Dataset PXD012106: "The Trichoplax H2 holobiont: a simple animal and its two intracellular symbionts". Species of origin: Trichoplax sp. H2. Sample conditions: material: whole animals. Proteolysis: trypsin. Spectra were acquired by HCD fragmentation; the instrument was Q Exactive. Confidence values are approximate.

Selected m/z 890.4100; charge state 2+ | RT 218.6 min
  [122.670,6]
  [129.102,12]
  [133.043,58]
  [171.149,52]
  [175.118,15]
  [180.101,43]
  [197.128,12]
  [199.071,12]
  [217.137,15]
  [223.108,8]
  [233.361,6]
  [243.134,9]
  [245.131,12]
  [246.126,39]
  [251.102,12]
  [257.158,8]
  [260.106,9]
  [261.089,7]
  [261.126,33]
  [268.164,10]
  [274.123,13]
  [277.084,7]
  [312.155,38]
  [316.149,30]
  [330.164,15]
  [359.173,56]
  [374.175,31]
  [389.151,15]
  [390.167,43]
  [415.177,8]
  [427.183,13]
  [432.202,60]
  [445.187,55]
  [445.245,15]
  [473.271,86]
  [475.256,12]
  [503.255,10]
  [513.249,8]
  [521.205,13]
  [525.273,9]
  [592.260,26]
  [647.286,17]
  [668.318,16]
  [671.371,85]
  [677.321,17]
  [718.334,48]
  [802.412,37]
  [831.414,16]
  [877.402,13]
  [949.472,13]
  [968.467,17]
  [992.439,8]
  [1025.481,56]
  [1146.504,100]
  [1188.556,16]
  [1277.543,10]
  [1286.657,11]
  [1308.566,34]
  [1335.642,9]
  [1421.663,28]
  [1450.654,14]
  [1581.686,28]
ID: [+42.0106]-SSIDFYGHLASQPC[+57.0215]R
Match probability: 0.99
Molecular formula: C77H114N22O25S
Calculated monoisotopic mass: 1778.8046 Da
Precursor mass error: +0.5 ppm
Intensity explained: 36%
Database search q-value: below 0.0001
Protein: glutathione transferase (TRIADDRAFT_63117, B3S2J1)
Observed mass: 1778.805 Da
Order taken from the database: S1-I3, S11-Q12, P13-C14
Fragment matches: 175.118 is y(1); 432.202 is y(3); 647.286 is y(5); 718.334 is y(6); 831.414 is y(7); 968.467 is y(8); 1025.481 is y(9); 513.249 is y(9)^2+; 1188.556 is y(10); 1335.642 is y(11); 668.318 is y(11)^2+; 1450.654 is y(12); 330.164 is b(3); 445.187 is b(4); 592.260 is b(5); 415.177 is y(3)-NH3; 199.071 is b(2)-H2O; 312.155 is b(3)-H2O; 427.183 is b(4)-H2O; 316.149 is int SID; 133.043 is Imm-C(cam)